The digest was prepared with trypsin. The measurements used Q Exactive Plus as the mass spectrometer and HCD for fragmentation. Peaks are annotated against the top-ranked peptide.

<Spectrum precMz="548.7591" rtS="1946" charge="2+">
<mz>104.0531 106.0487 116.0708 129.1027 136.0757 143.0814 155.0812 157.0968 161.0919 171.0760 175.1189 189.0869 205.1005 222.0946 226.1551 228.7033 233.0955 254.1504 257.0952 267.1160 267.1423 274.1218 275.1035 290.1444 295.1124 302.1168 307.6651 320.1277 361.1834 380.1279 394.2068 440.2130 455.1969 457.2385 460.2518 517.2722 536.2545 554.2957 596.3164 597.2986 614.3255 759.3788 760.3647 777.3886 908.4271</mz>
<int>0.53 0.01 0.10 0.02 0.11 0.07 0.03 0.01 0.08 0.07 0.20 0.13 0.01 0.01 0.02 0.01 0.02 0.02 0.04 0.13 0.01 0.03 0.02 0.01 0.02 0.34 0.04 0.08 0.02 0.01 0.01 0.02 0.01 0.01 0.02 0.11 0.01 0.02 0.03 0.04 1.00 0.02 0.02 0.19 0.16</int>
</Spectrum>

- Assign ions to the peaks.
  imm(M) 104.0531, int. GV-CO 129.1027, int. GV 157.0968, a2 161.0919, b2-H2O 171.0760, y1 175.1189, b2 189.0869, int. TM-CO 205.1005, int. TM 233.0955, y2 290.1444, b3-H2O 302.1168, b3 320.1277, y3 361.1834, y4 460.2518, y5 517.2722, y7-H2O 759.3788, y7-NH3 760.3647, y7 777.3886, y8 908.4271

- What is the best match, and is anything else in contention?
  STMFP(ox)GVADR
Chance of being right: 95%
Other contenders: n/a

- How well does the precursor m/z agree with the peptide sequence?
  Calculation gives m/z 548.7582, hence an error of +1.6 ppm.

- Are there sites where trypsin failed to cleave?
  There are none.